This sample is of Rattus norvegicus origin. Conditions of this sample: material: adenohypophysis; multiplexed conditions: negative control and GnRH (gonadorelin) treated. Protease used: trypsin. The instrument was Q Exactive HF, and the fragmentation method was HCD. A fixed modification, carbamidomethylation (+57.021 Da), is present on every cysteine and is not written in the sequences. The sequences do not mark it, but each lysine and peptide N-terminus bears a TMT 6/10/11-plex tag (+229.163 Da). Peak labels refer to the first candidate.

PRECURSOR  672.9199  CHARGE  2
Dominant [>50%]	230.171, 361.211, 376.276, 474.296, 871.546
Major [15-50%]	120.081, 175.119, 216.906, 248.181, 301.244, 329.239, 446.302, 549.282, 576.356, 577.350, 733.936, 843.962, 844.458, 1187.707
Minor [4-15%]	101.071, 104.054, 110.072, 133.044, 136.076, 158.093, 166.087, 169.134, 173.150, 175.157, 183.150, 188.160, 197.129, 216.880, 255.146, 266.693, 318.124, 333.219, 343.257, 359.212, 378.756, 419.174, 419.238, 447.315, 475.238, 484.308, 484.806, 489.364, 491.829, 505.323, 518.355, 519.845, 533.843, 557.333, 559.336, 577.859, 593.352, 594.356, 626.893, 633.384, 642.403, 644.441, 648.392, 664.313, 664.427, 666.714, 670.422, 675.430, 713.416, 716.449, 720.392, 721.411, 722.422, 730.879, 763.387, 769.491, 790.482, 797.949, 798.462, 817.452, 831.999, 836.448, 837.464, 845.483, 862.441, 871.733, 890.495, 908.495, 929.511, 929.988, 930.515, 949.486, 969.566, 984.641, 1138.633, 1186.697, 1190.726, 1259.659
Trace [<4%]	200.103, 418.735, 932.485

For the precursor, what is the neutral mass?
(m/z − 1.00728) × 2 = 1343.825 Da.

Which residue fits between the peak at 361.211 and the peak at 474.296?
The gap is 113.085, which matches leucine or isoleucine (L/I), residue mass 113.084.

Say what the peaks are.
376.276 (y1 +K), 505.323 (y2 +E), 576.356 (y3 +A), 675.430 (y4 +V), 871.546 (y6 +PV), 984.641 (y7 +I), 361.211 (b1 +M), 474.296 (b2 +I), 670.422 (b4 +PV), 769.491 (b5 +V), 969.566 (b7 +AE), 559.336 (y3-17), 484.308 (y7-17^2), 333.219 (a1), 446.302 (a2), 104.054 (M immonium), 230.171 (cleaved tag), 484.806 (y7-17^2 isotope)

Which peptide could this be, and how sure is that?
MIPVVAEK
Reliability: 0.99

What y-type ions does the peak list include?
y1, y2, y3, y4, y6 and y7.